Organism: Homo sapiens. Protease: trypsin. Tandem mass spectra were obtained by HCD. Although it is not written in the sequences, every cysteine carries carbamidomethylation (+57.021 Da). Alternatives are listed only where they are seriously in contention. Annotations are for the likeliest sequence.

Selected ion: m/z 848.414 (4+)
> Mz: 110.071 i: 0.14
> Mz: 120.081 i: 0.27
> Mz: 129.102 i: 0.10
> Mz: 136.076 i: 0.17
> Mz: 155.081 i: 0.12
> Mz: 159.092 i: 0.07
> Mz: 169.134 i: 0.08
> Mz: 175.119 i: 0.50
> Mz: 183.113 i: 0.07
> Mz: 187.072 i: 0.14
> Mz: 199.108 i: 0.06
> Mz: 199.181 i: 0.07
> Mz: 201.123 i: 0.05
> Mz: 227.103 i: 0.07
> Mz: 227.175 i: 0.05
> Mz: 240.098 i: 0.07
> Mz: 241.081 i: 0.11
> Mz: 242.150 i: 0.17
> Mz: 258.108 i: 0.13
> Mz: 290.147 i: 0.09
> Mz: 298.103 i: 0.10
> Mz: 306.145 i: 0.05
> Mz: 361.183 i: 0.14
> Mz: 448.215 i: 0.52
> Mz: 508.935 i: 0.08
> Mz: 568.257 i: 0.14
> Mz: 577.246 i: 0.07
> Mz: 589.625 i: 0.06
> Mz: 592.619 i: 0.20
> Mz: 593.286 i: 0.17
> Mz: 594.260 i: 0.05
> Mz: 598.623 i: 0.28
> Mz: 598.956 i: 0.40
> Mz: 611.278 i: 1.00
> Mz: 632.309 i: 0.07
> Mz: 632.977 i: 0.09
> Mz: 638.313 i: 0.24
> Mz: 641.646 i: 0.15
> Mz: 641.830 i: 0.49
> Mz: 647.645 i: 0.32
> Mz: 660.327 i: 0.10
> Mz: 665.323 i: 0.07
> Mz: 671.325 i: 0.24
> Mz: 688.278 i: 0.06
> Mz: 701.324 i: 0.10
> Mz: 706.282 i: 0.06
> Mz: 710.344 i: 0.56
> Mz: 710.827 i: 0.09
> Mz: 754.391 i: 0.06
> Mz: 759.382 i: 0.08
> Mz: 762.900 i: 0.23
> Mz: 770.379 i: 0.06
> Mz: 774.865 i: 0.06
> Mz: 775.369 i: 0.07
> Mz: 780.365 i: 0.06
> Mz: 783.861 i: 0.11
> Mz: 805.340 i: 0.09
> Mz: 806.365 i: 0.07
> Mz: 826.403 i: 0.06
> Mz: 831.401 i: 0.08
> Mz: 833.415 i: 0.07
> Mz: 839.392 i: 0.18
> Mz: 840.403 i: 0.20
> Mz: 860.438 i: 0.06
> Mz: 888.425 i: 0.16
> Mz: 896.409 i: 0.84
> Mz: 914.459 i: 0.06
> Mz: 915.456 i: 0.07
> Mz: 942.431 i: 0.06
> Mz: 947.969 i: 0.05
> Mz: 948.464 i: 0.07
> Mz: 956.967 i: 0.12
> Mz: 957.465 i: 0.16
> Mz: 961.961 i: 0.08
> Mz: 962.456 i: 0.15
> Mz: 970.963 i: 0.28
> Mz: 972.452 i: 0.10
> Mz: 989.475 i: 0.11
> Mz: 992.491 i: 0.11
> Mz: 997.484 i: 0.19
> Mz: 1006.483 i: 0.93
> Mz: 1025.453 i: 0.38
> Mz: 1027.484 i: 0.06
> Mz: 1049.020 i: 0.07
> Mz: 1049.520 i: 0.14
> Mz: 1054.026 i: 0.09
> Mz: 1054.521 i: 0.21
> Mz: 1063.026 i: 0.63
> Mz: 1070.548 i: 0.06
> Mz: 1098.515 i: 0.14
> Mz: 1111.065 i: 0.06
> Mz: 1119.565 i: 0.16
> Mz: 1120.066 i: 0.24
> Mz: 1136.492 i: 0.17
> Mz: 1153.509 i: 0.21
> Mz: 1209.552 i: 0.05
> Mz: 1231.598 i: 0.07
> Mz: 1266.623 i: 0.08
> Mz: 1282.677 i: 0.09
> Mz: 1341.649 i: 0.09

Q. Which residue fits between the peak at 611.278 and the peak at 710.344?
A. The difference is 99.066, which corresponds to valine (V), residue mass 99.068.

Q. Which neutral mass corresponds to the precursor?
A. Take the m/z, subtract 1.00728, multiply what remains by 4, and you get 3389.627 Da.

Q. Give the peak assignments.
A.
m/z 175.12: y1
m/z 290.15: y2
m/z 361.18: y3
m/z 448.22: y4
m/z 611.28: y5
m/z 306.15: y5^2+
m/z 710.34: y6
m/z 839.39: y7
m/z 896.41: y8
m/z 1025.45: y9
m/z 1153.51: y10
m/z 577.25: b4
m/z 706.28: b5
m/z 1098.52: b8
m/z 783.86: b12^2+
m/z 840.40: b13^2+
m/z 598.62: b14^3+
m/z 970.96: b15^2+
m/z 647.65: b15^3+
m/z 1006.48: b16^2+
m/z 671.33: b16^3+
m/z 1063.03: b17^2+
m/z 1119.57: b18^2+
m/z 1136.49: y10-NH3
m/z 568.26: y10-H2O^2+
m/z 688.28: b5-H2O
m/z 701.32: b11-H2O^2+
m/z 774.87: b12-H2O^2+
m/z 831.40: b13-H2O^2+
m/z 888.43: b14-H2O^2+
m/z 961.96: b15-H2O^2+
m/z 962.46: b15-NH3^2+
m/z 997.48: b16-H2O^2+
m/z 1054.03: b17-H2O^2+
m/z 1054.52: b17-NH3^2+
m/z 1111.07: b18-NH3^2+
m/z 187.07: internal EG
m/z 199.18: internal LL-CO
m/z 227.18: internal LL
m/z 240.10: internal QE-H2O
m/z 242.15: internal LQ
m/z 258.11: internal QE
m/z 110.07: Imm-H
m/z 120.08: Imm-F
m/z 136.08: Imm-Y
m/z 598.96: b14^3+ isotope
m/z 775.37: b12-H2O^2+ isotope
m/z 1120.07: b18^2+ isotope

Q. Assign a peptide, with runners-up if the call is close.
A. EFYHEVHRPSHFLNFALLQEGEVYSADR
Confidence: 0.99

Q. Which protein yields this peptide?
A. Pre-mRNA-processing-splicing factor 8 (PRPF8, Q6P2Q9), residues 2303 to 2330.

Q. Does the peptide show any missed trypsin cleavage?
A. There are none.

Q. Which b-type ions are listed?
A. b4, b5, b8, b12, b13, b14, b15, b16, b17 and b18.